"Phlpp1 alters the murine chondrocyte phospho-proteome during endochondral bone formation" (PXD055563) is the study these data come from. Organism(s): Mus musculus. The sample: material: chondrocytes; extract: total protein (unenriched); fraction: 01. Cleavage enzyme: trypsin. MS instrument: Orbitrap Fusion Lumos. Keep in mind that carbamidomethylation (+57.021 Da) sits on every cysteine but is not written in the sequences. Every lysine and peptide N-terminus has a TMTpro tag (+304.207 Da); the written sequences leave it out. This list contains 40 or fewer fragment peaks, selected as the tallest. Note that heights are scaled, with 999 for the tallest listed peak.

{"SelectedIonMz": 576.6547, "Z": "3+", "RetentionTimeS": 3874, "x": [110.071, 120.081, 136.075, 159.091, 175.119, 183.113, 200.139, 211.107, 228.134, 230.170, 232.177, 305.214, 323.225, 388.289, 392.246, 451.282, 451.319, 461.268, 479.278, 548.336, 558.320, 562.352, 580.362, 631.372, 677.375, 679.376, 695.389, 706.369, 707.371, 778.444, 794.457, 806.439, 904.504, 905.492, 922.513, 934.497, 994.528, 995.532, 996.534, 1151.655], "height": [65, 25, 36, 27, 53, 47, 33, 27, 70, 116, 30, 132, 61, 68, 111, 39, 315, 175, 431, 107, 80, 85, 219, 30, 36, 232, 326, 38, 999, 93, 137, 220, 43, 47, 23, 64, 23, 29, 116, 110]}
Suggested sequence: SSPMVQVDEK (very high)
Elemental formula: C62[13C]14H128N14[15N]4O24S
Share of listed intensity explained: 82%
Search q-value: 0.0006
Neutral mass: 1726.942 Da
Stretches of unproven order: P3-M4
Matched peaks:
451.319  y1 +K
580.362  y2 +E
695.389  y3 +D
794.457  y4 +V
922.513  y5 +Q
392.246  b1 +S
479.278  b2 +S
707.371  b4 +PM
806.439  b5 +V
934.497  b6 +Q
562.352  y2-H2O
677.375  y3-H2O
904.504  y5-H2O
905.492  y5-NH3
461.268  b2-H2O
558.320  b3-H2O
451.282  a2
548.336  a3
679.376  a4
778.444  a5
200.139  internal-VQ-CO
228.134  internal-VQ
305.214  tag ion